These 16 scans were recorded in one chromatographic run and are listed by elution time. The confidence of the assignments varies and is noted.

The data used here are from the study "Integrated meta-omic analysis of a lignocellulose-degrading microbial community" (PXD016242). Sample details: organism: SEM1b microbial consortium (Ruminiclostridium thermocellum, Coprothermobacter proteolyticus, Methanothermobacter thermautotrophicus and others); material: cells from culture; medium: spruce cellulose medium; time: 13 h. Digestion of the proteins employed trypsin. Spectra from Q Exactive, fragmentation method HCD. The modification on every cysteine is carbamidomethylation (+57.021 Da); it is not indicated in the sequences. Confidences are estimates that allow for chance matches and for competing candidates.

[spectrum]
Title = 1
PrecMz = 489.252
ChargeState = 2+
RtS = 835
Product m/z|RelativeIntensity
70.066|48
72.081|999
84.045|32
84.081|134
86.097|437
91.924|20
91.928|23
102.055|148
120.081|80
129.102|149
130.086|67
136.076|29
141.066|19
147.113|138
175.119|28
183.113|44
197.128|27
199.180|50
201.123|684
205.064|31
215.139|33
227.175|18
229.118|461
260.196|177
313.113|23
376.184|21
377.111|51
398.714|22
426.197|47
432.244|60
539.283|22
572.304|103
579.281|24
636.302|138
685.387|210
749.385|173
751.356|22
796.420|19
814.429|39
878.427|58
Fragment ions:
147.113  y1
749.385  y6
878.427  y7
229.118  b2
129.102  y1-H2O
130.086  y1-NH3
201.123  a2
197.128  internal VP
70.066  imm P
72.081  imm V
84.045  imm E-H2O
84.081  imm K-NH3
102.055  imm E
Best match: VEVPESW[Trp->Kynurenin]K 0.35

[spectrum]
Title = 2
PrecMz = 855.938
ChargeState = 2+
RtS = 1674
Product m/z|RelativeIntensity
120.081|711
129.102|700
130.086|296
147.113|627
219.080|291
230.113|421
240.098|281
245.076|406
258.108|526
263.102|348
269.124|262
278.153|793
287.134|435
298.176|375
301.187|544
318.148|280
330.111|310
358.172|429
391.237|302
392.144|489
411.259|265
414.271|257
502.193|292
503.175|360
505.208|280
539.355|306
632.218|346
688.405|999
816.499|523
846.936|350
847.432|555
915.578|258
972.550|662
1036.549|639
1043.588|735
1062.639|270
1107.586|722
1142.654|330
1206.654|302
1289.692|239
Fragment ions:
147.113  y1
278.153  y2
391.237  y3
688.405  y6
816.499  y7
1062.639  y9
258.108  b2
129.102  y1-H2O
130.086  y1-NH3
240.098  b2-H2O
502.193  b4-H2O
503.175  b4-NH3
632.218  b5-NH3
230.113  a2
846.936  p-H2O^2+
847.432  p-NH3^2+
245.076  internal DE
263.102  internal FD
298.176  internal PTV
392.144  internal EFD
411.259  internal PTVI
120.081  imm F
Best match: QEFDEFVKPTVIMK 0.99
Calculated monoisotopic mass: 1709.8698 Da; Explained intensity: 58%; Order taken from the database: Q1-E2, F3-E5, F6-V7, P9-V11

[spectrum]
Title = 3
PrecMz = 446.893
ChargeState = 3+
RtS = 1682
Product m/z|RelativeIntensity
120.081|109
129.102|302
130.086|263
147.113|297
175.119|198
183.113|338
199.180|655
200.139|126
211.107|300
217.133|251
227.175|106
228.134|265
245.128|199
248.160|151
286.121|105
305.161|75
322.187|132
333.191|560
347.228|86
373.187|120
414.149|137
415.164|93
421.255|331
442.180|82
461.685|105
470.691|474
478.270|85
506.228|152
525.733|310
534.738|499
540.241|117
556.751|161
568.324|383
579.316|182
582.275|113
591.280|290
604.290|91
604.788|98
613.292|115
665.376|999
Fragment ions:
147.113  y1
506.228  y9^2+
556.751  y10^2+
613.292  y11^2+
227.175  b2
129.102  y1-H2O
130.086  y1-NH3
604.290  y11-H2O^2+
199.180  a2
604.788  y11-H2O^2+ M+1
Best match: LITPVAMEEGLK and a calcium ion in place of two protons (+37.947 Da), position not fixed by the fragments 0.40

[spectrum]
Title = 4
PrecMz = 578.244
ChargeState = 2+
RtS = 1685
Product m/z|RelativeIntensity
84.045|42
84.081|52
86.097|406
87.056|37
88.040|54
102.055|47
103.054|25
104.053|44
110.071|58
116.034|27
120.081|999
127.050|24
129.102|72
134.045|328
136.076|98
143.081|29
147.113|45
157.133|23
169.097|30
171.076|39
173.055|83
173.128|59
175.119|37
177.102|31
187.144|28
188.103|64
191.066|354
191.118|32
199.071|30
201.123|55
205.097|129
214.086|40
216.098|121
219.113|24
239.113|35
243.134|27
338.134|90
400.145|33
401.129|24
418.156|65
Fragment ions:
134.045  y1
191.066  y2
338.134  y3
216.098  b2
418.156  b4
116.034  y1-H2O
173.055  y2-H2O
199.071  b2-NH3
400.145  b4-H2O
401.129  b4-NH3
87.056  a1
188.103  a2
177.102  internal FG-CO
191.118  internal AF-CO
205.097  internal FG
219.113  internal AF
243.134  internal IE
84.045  imm E-H2O
86.097  imm L/I
88.040  imm D
102.055  imm E
120.081  imm F
Best match: NTSDIESAFGD 0.99
Calculated monoisotopic mass: 1154.4728 Da; Explained intensity: 79%; Order taken from the database: N1-T2, S3-D4, I5-A8

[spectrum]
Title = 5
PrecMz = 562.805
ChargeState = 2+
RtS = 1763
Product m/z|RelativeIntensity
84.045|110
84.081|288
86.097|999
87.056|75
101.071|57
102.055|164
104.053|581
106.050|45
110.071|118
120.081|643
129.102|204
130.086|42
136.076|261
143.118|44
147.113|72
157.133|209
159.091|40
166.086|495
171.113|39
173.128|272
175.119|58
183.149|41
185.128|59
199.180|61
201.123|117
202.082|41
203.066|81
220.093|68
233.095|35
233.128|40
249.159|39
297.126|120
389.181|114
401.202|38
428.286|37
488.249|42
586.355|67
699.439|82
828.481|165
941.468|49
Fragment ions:
166.086  y1
297.126  y2
428.286  b4
586.355  b6
699.439  b7
828.481  b8
143.118  internal GI-CO
171.113  internal GI
173.128  internal TV-CO
201.123  internal TV
401.202  internal TGIE
84.045  imm E-H2O
84.081  imm K-NH3
86.097  imm L/I
102.055  imm E
104.053  imm M
120.081  imm F
Best match: KTVVTGIEMF 0.99
Calculated monoisotopic mass: 1123.5947 Da; Explained intensity: 70%; Order taken from the database: K1-V4, T5-G6

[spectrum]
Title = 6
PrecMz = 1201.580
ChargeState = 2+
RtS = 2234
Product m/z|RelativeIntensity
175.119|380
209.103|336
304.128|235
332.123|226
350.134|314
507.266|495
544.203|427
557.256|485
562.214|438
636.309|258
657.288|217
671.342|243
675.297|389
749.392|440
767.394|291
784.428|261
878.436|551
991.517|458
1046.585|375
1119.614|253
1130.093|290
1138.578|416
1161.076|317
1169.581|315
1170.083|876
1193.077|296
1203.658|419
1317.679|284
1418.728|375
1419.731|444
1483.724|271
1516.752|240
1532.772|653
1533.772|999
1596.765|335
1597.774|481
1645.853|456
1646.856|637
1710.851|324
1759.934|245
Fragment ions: nothing assigned
Best match: no reliable match

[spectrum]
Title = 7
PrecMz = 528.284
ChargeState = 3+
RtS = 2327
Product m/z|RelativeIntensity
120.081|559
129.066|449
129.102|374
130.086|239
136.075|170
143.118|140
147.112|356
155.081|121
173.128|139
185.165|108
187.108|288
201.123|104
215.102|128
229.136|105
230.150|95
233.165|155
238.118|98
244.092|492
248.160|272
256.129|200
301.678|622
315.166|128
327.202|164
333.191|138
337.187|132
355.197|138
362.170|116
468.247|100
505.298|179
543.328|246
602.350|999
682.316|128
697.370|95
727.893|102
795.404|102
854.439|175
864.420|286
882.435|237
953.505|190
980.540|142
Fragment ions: nothing assigned
Best match: no confident match

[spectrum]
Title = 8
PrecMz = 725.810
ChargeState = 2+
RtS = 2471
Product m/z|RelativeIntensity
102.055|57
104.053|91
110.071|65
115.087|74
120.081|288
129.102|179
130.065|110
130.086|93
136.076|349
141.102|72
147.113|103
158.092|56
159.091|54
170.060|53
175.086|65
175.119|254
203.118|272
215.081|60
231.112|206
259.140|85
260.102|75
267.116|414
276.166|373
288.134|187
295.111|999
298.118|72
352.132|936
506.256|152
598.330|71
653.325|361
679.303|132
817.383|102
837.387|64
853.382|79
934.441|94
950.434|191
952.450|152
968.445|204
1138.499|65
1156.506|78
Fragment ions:
175.119  y1
276.166  y2
506.256  y4
653.325  y5
968.445  y7
1156.506  y9
295.111  b2
352.132  b3
158.092  y1-NH3
259.140  y2-NH3
853.382  y6-H2O
950.434  y7-H2O
1138.499  y9-H2O
231.112  b2-CH4SO
288.134  b3-CH4SO
267.116  a2
102.055  imm E
104.053  imm M
120.081  imm F
159.091  imm W
Best match: M[Oxidation]FGMPW[Dioxidation]FTETR 0.90
Calculated monoisotopic mass: 1449.6057 Da; Explained intensity: 69%; Order taken from the database: M1-F2, P5-W6, T8-E9

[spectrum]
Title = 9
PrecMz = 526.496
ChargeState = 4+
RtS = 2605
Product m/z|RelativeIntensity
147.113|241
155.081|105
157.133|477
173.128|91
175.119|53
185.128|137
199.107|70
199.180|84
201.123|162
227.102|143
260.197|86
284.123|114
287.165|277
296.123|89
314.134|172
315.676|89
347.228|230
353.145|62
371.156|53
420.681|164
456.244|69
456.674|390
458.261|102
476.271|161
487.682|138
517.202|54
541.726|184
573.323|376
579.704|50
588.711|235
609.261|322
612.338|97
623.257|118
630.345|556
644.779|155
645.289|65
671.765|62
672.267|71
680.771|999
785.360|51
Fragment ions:
147.113  y1
260.197  y2
347.228  y3
476.271  y4
573.323  y5
287.165  y5^2+
630.345  y6
315.676  y6^2+
785.360  y15^2+
185.128  b2
458.261  y4-H2O
612.338  y6-H2O
157.133  a2
155.081  internal GP
173.128  internal IS-CO
199.107  internal PE-CO
201.123  internal IS
227.102  internal PE
284.123  internal GPE
296.123  internal PES-H2O
314.134  internal PES
371.156  internal GPES
Best match: AISDFGPADIGYDIGPESIK plus a calcium ion in place of two protons (+37.947 Da), site not determined 0.40

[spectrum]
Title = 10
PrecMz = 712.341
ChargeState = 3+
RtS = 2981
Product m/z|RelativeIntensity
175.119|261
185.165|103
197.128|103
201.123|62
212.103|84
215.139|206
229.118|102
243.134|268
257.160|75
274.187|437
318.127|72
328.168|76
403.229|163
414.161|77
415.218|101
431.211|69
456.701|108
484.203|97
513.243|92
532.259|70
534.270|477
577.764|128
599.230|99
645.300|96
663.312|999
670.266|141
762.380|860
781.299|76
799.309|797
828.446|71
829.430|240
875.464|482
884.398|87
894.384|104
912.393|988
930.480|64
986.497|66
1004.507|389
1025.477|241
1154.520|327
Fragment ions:
175.119  y1
274.187  y2
403.229  y3
534.270  y4
663.312  y5
762.380  y6
875.464  y7
1004.507  y8
257.160  y2-NH3
645.300  y5-H2O
986.497  y8-H2O
201.123  internal VE-CO
215.139  internal EL-CO
229.118  internal VE
243.134  internal EL
Best match: ADMVDDEELIELVEMEVR 0.75

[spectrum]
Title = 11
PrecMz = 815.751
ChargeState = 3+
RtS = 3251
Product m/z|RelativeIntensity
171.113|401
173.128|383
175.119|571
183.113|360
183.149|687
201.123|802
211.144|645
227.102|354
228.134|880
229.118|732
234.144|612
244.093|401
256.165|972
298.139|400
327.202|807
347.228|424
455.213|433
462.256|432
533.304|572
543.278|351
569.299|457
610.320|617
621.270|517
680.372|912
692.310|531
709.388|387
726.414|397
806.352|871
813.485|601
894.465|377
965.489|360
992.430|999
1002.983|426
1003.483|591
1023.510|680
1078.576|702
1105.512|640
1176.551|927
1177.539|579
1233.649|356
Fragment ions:
234.144  y2
347.228  y3
462.256  y4
965.489  y8
1078.576  y9
1002.983  y17^2+
256.165  b3
327.202  b4
228.134  internal GVA
1003.483  y17^2+ M+1
Best match: VGVAIDTVEDMHVLFDQIDLSK via the M+1 peak 0.90
Calculated monoisotopic mass: 2443.2305 Da; Explained intensity: 27%; Order taken from the database: V1-V3, D6-V13, F15-I18, S21-K22

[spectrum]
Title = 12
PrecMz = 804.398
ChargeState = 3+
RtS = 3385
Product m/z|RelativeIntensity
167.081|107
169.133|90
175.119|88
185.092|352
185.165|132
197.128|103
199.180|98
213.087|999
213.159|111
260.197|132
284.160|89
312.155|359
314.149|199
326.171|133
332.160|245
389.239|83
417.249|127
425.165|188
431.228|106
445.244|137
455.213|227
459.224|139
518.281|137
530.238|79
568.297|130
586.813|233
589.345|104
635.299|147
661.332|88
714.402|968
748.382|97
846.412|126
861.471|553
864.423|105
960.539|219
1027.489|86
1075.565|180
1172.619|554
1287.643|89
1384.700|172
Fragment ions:
260.197  y2
389.239  y3
518.281  y4
714.402  y6
861.471  y7
960.539  y8
1075.565  y9
1172.619  y10
586.813  y10^2+
1287.643  y11
1384.700  y12
185.092  b2
332.160  b3
445.244  b4
864.423  b9
1027.489  b10
167.081  b2-H2O
314.149  b3-H2O
661.332  b6-H2O
846.412  b9-H2O
417.249  a4
169.133  internal PV-CO
197.128  internal PV
213.087  internal PD
312.155  internal PDV
326.171  internal PVE
425.165  internal PDPD
455.213  internal PVEE
459.224  internal PDVF
568.297  internal PVEEL
Best match: PSFISFAGGYPDPDVFPVEELK 0.99
Calculated monoisotopic mass: 2410.1733 Da; Explained intensity: 87%; Order taken from the database: P1-S2, S5-G9, P17-V18, L21-K22

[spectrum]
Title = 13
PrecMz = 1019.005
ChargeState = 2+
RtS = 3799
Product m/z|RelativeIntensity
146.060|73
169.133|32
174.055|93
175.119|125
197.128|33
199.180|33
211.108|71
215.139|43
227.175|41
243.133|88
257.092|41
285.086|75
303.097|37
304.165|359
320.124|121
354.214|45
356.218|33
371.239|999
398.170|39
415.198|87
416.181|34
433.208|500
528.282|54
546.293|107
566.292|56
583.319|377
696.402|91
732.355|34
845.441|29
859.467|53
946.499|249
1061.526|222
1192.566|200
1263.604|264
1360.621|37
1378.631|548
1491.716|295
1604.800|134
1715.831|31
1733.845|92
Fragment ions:
175.119  y1
371.239  y3
583.319  y5
696.402  y6
859.467  y7
946.499  y8
1061.526  y9
1192.566  y10
1263.604  y11
1378.631  y12
1491.716  y13
1604.800  y14
1733.845  y15
304.165  b2
433.208  b3
546.293  b4
845.441  b7
354.214  y3-NH3
566.292  y5-NH3
1360.621  y12-H2O
1715.831  y15-H2O
415.198  b3-H2O
528.282  b4-H2O
169.133  internal PV-CO
197.128  internal PV
199.180  internal LI-CO
215.139  internal EL-CO
227.175  internal LI
243.133  internal EL
320.124  internal W[Trp->Kynurenin]E
356.218  internal ELI
Best match: IW[Trp->Kynurenin]ELIDAMDSYIPDPVR 0.90
Calculated monoisotopic mass: 2035.9925 Da; Explained intensity: 92%; Order taken from the database: I1-W2, P13-D14, P15-V16

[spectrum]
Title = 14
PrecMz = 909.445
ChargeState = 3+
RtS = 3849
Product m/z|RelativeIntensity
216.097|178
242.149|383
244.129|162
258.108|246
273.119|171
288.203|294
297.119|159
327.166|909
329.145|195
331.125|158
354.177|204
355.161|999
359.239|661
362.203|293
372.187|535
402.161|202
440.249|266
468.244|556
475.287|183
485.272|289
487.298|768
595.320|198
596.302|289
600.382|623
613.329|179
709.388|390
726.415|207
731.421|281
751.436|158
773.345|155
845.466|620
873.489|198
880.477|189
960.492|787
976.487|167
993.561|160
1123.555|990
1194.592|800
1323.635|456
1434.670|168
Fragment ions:
288.203  y2
359.239  y3
487.298  y4
600.382  y5
976.487  y8
Best match: QAGVIQLFSENAQEAYDNM[Oxidation]IQAIR via the M+1 peak 0.25 or Q[Deamidated]AGVIQLFSENAQEAYDNM[Oxidation]IQAIR 0.15 or QAGVIQLFSEN[Deamidated]AQEAYDNM[Oxidation]IQAIR 0.10 or QAGVIQLFSENAQ[Deamidated]EAYDNM[Oxidation]IQAIR 0.05

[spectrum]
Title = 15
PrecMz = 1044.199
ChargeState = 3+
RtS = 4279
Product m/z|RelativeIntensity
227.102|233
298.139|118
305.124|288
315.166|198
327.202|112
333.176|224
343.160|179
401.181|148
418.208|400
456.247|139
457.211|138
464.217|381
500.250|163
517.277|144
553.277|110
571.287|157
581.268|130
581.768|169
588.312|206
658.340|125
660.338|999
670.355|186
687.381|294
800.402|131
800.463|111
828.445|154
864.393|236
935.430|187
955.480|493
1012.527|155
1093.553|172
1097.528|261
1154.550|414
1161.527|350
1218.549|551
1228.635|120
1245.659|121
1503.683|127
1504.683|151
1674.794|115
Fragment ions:
333.176  y3
464.217  y4
660.338  y6
864.393  y8
935.430  y9
1161.527  y11
581.268  y11^2+
1218.549  y12
1503.683  y15
305.124  b2
418.208  b3
517.277  b4
588.312  b5
687.381  b6
800.463  b7
315.166  y3-H2O
1097.528  y11-CH4SO
1154.550  y12-CH4SO
401.181  b3-NH3
500.250  b4-NH3
571.287  b5-NH3
670.355  b6-NH3
227.102  internal PE
298.139  internal PEA
327.202  internal NLV
343.160  internal GLGD
457.211  internal PVME
581.768  y11^2+ M+1
1504.683  y15 M+1
Best match: W[Trp->Kynurenin]NLVAVITDGTAVLGLGDIGPEAGM[Oxidation]PVMEGK 0.85
Calculated monoisotopic mass: 3129.5726 Da; Explained intensity: 80%; Order taken from the database: W1-N2, T8-L16, G17-I19, P21-E22, G24-M25, P26-V27, E29-K31

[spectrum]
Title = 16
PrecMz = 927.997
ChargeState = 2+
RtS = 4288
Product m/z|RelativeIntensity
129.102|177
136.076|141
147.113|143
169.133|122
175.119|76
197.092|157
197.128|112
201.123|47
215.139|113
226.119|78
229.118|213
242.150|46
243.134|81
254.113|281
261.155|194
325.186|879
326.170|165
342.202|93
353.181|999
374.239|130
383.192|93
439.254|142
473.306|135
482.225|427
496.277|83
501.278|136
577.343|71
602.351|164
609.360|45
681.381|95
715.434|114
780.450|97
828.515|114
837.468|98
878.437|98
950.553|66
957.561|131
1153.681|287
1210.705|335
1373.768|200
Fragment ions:
147.113  y1
261.155  y2
374.239  y3
473.306  y4
602.351  y5
715.434  y6
828.515  y7
957.561  y8
1153.681  y10
577.343  y10^2+
1210.705  y11
1373.768  y12
197.092  b2
254.113  b3
353.181  b4
482.225  b5
129.102  y1-H2O
226.119  a3
325.186  a4
169.133  internal PV-CO
197.128  internal PV
201.123  internal VE-CO
215.139  internal EL-CO
229.118  internal VE
243.134  internal EL
326.170  internal PVE
342.202  internal VEL
383.192  internal GPVE
439.254  internal PVEL
681.381  internal PVELIE
136.076  imm Y
Best match: VN[Ammonia-loss]GVEYGPVELIEVLNK 0.75